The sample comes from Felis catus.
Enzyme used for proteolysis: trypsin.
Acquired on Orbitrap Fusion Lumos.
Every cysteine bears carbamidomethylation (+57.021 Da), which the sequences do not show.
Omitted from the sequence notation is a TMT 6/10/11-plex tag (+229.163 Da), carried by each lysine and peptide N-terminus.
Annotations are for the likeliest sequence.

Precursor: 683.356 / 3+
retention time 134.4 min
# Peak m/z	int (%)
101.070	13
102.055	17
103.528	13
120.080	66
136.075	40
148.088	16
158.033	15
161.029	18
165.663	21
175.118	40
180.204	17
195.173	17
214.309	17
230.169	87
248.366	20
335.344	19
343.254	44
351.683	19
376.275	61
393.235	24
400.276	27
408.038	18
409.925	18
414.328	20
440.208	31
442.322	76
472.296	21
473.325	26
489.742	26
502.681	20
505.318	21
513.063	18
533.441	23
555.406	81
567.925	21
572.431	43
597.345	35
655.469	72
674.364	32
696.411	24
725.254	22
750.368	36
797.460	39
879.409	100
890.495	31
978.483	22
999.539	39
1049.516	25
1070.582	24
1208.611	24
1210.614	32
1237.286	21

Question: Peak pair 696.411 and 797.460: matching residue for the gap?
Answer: Subtraction gives 101.049, which matches the residue mass of threonine (T) (101.048).

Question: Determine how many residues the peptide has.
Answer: The peptide is 16 residues long.

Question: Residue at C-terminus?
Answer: Residue: arginine (R).

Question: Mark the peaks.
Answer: 102.055 immonium E; 136.075 immonium Y; 175.118 y1; 230.169 intact tag; 393.235 b1; 597.345 y5; 696.411 y6; 750.368 b4; 797.460 y7; 879.409 b5; 978.483 b6; 999.539 y9; 1049.516 b7; 1070.582 y10

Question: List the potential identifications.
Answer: YMPEQ[+0.9840]VAMATVTALHR
Certainty: 0.99

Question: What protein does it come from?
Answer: Fructose-bisphosphate aldolase (ALDOB, A0ABI7WN22), residues 272 to 287.

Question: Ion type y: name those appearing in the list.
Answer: y1, y5, y6, y7, y9 and y10.